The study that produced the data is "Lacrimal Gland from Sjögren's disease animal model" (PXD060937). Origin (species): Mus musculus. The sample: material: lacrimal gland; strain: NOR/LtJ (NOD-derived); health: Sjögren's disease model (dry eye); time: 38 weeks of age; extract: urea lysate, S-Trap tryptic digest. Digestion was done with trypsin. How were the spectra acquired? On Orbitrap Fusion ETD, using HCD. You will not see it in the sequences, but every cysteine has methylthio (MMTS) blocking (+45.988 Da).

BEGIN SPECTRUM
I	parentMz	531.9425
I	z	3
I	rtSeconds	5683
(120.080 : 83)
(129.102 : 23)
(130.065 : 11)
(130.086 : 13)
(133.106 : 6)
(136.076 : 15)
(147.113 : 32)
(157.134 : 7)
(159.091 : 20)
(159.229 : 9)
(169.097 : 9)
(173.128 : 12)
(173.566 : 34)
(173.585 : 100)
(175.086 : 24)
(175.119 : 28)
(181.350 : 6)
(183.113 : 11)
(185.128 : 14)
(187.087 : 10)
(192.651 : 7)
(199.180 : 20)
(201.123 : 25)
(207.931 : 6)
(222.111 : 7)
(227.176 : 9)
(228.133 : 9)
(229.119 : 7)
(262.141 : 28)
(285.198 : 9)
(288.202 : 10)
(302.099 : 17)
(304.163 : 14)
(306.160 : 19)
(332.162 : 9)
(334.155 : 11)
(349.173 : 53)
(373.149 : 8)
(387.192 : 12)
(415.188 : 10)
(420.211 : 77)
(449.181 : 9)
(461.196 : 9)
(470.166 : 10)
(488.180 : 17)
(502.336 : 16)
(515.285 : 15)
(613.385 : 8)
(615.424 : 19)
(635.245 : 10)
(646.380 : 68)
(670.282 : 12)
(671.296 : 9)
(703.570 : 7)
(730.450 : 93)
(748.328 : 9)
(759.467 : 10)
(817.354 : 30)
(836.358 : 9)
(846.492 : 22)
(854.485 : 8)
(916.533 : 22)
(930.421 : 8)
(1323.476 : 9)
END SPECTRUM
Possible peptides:
1. IN[Deamidated]GEWFSILLASDK - 0.98
Error: -1.9 ppm | Cleavages seen: 9 of 13 | Protein: Major urinary protein 4 (Mup4, P11590) | Organism: Mus musculus | Precursor neutral mass: 1592.806 Da
Peak assignments:
120.080,F immonium
129.102,y1-H2O
130.086,y1-NH3
147.113,y1
157.134,internal LA-CO
159.091,W immonium
175.086,y3^2
185.128,internal LA
199.180,internal IL-CO
201.123,a2
227.176,internal IL
229.119,b2
262.141,y2
302.099,internal N[Deamidated]GE
306.160,internal WF-CO
334.155,internal WF
349.173,y3
373.149,internal GEW
415.188,b4
420.211,y4
488.180,internal N[Deamidated]GEW
515.285,y5-H2O
646.380,y6
748.328,b6
759.467,y7
817.354,b7-H2O
846.492,y8
930.421,b8-H2O